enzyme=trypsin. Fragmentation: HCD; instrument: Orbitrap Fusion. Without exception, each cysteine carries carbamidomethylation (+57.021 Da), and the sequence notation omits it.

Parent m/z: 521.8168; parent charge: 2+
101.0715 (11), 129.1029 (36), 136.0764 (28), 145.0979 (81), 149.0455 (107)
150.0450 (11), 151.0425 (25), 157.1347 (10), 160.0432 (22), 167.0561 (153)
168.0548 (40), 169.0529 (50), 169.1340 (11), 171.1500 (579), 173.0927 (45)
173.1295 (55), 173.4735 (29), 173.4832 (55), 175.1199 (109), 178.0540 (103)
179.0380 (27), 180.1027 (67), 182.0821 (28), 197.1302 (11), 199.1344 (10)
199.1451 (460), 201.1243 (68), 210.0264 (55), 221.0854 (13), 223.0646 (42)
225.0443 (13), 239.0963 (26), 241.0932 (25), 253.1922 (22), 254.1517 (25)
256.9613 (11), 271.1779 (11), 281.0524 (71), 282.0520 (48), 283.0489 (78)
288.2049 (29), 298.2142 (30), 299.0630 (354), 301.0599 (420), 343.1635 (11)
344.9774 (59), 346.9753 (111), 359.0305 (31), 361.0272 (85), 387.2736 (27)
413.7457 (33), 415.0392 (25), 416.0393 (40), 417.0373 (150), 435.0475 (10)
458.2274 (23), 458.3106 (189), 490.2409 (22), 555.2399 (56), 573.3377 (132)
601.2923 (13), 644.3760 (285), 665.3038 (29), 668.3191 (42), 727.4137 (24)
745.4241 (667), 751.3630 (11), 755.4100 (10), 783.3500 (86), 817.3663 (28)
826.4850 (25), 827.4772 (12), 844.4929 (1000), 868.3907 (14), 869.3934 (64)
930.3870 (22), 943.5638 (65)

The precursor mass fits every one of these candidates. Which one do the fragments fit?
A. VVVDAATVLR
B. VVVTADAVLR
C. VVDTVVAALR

Final answer: B, VVVTADAVLR. Matching b and y ions: 8 for A, 11 for B and 5 for C.

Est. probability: 99%
Labelled peaks:
y_8	844.4929
y_7	745.4241
a_2	171.1500
b_2	199.1451
y_6	644.3760
y_4	458.3106
y_5	573.3377
y_1	175.1199
int TA-CO	145.0979
int VT	201.1243
y_9	943.5638
int VT-CO	173.1295
int TA	173.0927
y_8-H2O 2+	413.7457
b_3	298.2142
y_2	288.2049
y_3	387.2736
y_8-H2O	826.4850
y_7-H2O	727.4137
y_2-NH3	271.1779